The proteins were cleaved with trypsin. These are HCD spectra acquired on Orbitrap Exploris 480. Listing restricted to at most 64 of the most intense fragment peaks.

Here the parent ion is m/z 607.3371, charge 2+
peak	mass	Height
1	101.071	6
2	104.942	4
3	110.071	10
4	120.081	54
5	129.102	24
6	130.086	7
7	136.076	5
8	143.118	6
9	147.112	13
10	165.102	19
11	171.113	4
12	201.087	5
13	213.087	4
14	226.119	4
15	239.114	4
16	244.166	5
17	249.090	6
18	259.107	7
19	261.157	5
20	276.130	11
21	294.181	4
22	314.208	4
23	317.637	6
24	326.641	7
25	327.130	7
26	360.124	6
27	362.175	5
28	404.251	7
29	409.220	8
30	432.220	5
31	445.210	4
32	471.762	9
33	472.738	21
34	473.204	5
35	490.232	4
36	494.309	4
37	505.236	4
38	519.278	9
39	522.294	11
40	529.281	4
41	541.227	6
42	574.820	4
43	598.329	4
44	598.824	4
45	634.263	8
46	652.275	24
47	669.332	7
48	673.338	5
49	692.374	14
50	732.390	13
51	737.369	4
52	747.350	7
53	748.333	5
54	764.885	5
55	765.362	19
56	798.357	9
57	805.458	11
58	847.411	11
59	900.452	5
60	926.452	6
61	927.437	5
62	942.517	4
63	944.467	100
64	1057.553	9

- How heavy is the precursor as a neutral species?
  It comes to 1212.660 Da, via (m/z − 1.00728) × 2.

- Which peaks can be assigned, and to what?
  147.112 y1 +K, 261.157 y2 +N, 432.220 y4 +GN, 692.374 y6 +FL, 805.458 y7 +I, 942.517 y8 +H, 471.762 y8(2+), 171.113 b2 +GL, 409.220 b4 +TH, 129.102 y1-18, 130.086 y1-17, 143.118 a2, 244.166 a3, 598.329 precursor-18(2+), 598.824 precursor-17(2+), 110.071 imm(H), 120.081 imm(F)

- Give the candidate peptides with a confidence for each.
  {"GLTHIFLGNNK": 0.99}
Probable co-eluting peptide: FQQTM(ox)ILPDNVDKEK (3+, m/z 607.97): 404.251 y3, 519.278 y4, 652.275 b5, 732.390 y6, 765.362 b6, 847.411 y7, 944.467 y8, 1057.553 y9